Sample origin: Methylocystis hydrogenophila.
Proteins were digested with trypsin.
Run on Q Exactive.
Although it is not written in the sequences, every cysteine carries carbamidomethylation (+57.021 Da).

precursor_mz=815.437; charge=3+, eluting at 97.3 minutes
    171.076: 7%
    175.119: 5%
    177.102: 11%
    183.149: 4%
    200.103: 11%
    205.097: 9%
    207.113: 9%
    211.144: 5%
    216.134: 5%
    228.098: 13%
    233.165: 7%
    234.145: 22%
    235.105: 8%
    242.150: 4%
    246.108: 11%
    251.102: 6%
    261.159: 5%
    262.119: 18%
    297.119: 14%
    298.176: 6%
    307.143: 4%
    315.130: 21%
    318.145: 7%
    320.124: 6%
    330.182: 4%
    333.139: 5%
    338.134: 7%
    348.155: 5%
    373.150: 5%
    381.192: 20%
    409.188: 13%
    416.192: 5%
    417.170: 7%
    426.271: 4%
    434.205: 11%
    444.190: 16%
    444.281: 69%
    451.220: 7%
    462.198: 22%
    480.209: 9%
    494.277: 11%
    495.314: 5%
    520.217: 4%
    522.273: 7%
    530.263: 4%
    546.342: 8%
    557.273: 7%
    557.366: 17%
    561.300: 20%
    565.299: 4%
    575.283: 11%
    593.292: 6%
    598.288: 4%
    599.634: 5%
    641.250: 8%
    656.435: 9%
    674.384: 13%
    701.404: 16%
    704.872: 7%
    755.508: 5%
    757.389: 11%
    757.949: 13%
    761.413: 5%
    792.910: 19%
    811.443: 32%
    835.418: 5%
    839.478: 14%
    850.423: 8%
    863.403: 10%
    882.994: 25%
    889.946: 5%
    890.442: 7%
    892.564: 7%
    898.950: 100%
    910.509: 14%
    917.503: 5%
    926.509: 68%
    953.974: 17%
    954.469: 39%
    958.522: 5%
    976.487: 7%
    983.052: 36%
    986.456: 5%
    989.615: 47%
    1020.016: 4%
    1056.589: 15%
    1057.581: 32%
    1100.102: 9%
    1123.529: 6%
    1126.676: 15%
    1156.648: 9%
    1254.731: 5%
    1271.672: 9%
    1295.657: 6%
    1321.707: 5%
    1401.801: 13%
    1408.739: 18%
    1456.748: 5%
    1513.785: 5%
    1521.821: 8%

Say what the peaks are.
y2 (234.145), y4 (444.281), y5 (557.366), y6 (656.435), y7 (755.508), y8 (892.564), y9 (989.615), y9^2 (495.314), y10 (1126.676), y11 (1254.731), y12 (1401.801), y12^2 (701.404), y13^2 (757.949), y14^2 (839.478), y15^2 (882.994), y16^2 (926.509), y17^2 (983.052), y18^2 (1056.589), y19^2 (1100.102), b3 (246.108), b4 (333.139), b5 (480.209), b6 (593.292), y2-H2O (216.134), y4-H2O (426.271), y16-H2O^2 (917.503), b3-H2O (228.098), b4-H2O (315.130), b5-H2O (462.198), b6-H2O (575.283), a6 (565.299), internal-LP-CO (183.149), internal-LP (211.144), internal-FL-CO (233.165), internal-SY (251.102), internal-FL (261.159), internal-PLS (298.176), internal-SSY-H2O (320.124), internal-SSY (338.134), internal-LSSY (451.220), internal-PHVVL (546.342)

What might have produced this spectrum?
  SGTSFLSSYIFQHPHVVLPLSK (99%)
Probable second peptide in the scan: GFGFIQPDAGGQDVFVHISAVER (3+, m/z 816.08): y1 (175.119), b2 (205.097), b3 (262.119), b4 (409.188), b5 (522.273), y5 (561.300), y6 (674.384), y7 (811.443), y8 (910.509), y9 (1057.581), y10 (1156.648), y11 (1271.672), y13 (1456.748), y14 (1513.785)